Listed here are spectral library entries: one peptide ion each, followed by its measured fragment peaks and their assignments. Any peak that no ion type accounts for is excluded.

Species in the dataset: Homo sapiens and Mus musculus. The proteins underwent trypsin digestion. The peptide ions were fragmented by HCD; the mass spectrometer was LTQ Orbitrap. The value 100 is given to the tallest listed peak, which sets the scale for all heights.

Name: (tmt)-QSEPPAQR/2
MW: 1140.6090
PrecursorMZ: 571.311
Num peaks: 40
112.087 3 imm. R-NH3
158.092 6 y1-NH3
167.118 1 int(PP-CO)
169.097 2 int(PA)
175.119 37 y1
195.112 3 int(PP)
199.071 1 int(SE-H2O)
200.103 2 int(AQ)
217.082 1 int(SE)
227.102 3 int(EP)
230.170 30 cleaved tag
266.150 7 int(PPA)
286.150 6 y2-NH3
297.155 6 int(PAQ)
303.177 3 y2
314.134 1 int(SEP)
330.234 13 a1
358.229 19 b1
374.214 2 y3
394.208 12 int(PPAQ)
417.266 6 a2
427.250 3 b2-H2O
445.261 19 b2
454.240 8 y4-NH3
471.267 5 y4
546.308 23 a3
551.293 29 y5-NH3
556.293 5 b3-H2O
557.276 2 b3-NH3
562.306 2 precursor-H2O++
562.798 4 precursor-NH3++
568.319 100 y5
574.303 80 b3
671.355 14 b4
679.350 2 y6-H2O
697.361 3 y6
768.407 1 b5
784.393 15 y7
811.450 7 a6
839.444 10 b6
Confidence: 0.99

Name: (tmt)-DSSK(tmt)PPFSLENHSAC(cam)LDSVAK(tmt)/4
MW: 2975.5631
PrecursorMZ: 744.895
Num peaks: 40
110.071 91 imm. H
120.080 5 imm. F
133.043 9 imm. C(cam)
201.123 4 int(SL)
207.087 8 int(HS-H2O)
224.114 5 int(NH-CO)
225.098 7 int(HS)
230.170 100 cleaved tag
246.127 7 int(C(cam)L-CO)
252.108 8 int(NH)
274.121 4 int(C(cam)L)
319.107 5 int(SAC(cam))
345.196 20 b1
376.275 51 y1
432.228 5 b2
438.762 37 b4++
447.312 79 y2
487.288 11 b5++
519.260 5 b3
546.380 21 y3
599.989 8 b12+++
609.348 28 b7++
628.998 8 b13+++
633.411 56 y4
643.858 20 b8-H2O++
652.677 5 b14+++
652.864 49 b8++
671.340 7 int(PPFSLE)
700.400 8 b9-H2O++
709.406 25 b9++
748.438 42 y5
773.928 61 b10++
821.943 7 b11-H2O++
830.949 81 b11++
848.525 6 a4
861.522 17 y6
876.518 19 b4
1021.552 16 y7
1092.590 15 y8
1179.622 7 y9
Confidence: 0.99

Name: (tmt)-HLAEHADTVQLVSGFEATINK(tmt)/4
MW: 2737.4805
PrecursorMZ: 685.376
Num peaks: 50
110.071 11 imm. H
120.080 43 imm. F
155.081 5 int(AT-H2O)
173.092 4 int(AT)
177.102 9 int(GF-CO)
187.144 9 int(TI-CO)
197.128 4 int(TI-H2O)
205.096 5 int(GF)
214.155 3 int(QL-CO)
215.139 3 int(TI)
228.134 2 int(VQ)
230.170 50 cleaved tag
242.149 4 int(QL)
277.117 7 int(FE)
302.204 3 y3++
341.218 3 int(VQL)
367.229 7 b1
376.275 33 y1
409.229 17 b5++
444.747 10 b6++
473.291 11 y2-NH3
480.312 7 b2
490.318 90 y2
502.260 41 b7++
543.779 58 b8-H2O++
551.349 7 b3
552.785 42 b8++
593.313 30 b9-H2O++
602.318 22 b9++
603.402 27 y3
657.341 8 b10-H2O++
666.347 100 b10++
680.391 18 b4
704.449 23 y4
722.889 35 b11++
757.474 3 y5-H2O
772.423 9 b12++
775.485 14 y5
806.932 3 b13-H2O++
807.434 5 b13-NH3++
817.451 8 b5
835.444 3 b14-H2O++
835.941 3 b14-NH3++
888.489 5 b6
904.529 5 y6
1003.511 8 b7
1086.546 2 b8-H2O
1104.562 3 b8
1203.631 5 b9
1331.683 4 b10
Confidence: 0.99

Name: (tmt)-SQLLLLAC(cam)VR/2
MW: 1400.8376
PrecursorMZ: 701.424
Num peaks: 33
133.043 13 imm. C(cam)
158.092 13 y1-NH3
175.119 58 y1
230.170 100 cleaved tag
257.160 12 y2-NH3
274.187 10 y2
289.207 14 a1
317.202 25 b1
340.259 9 int(LLL)
345.158 7 int(LAC(cam))
355.233 8 int(QLL)
417.191 16 y3-NH3
417.266 15 a2
427.250 5 b2-H2O
434.217 6 y3
445.261 43 b2
488.228 7 y4-NH3
505.254 14 y4
530.350 17 a3
558.344 62 b3
618.338 16 y5
643.434 8 a4
671.428 93 b4
692.912 5 precursor-NH3++
731.421 23 y6
784.512 90 b5
844.505 30 y7
897.596 31 b6
957.588 27 y8
968.632 22 b7
1068.619 7 y9-NH3
1085.646 21 y9
1128.663 5 b8
Confidence: 0.99